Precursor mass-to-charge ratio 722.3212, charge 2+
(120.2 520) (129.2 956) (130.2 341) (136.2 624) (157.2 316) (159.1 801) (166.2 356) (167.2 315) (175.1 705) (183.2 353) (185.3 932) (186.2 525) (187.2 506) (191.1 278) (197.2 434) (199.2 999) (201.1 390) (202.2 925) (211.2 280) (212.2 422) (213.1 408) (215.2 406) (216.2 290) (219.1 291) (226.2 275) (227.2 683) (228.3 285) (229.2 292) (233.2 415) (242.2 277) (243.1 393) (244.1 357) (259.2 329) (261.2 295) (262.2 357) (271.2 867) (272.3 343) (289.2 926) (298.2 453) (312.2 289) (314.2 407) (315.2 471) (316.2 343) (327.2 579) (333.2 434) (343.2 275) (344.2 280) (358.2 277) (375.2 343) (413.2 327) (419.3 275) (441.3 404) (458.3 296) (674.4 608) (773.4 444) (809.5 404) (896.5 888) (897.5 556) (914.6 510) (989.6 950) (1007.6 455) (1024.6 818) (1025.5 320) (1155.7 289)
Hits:
- SNSMQSFNEMLR (confidence 99%)
Elemental formula: C58H94N18O21S2
Calculated monoisotopic mass: 1442.6282 Da
Mass error: -0.3 ppm
Explained intensity: 26%
Bonds covered: 7 of 11
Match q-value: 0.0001
Organism: Apis mellifera
Measured neutral mass: 1442.628 Da
Peaks accounted for: {"imm(F)": 120.2, "y1-18": 157.2, "y1": 175.1, "b2": 202.2, "a3": 261.2, "b3-18": 271.2, "b3": 289.2, "y3": 419.3, "y6": 809.5, "y7": 896.5, "y7+i": 897.5, "y8": 1024.6, "y9": 1155.7}

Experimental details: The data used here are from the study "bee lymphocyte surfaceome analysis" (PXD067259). The sample originates from Apis mellifera. Experimental condition: material: hemocytes; extract: cell-surface tryptic shaving peptides. The protease here was trypsin. Instrument and fragmentation method: Orbitrap Exploris 240, HCD. Fragments were measured at unit resolution, so match them within 0.5 m/z.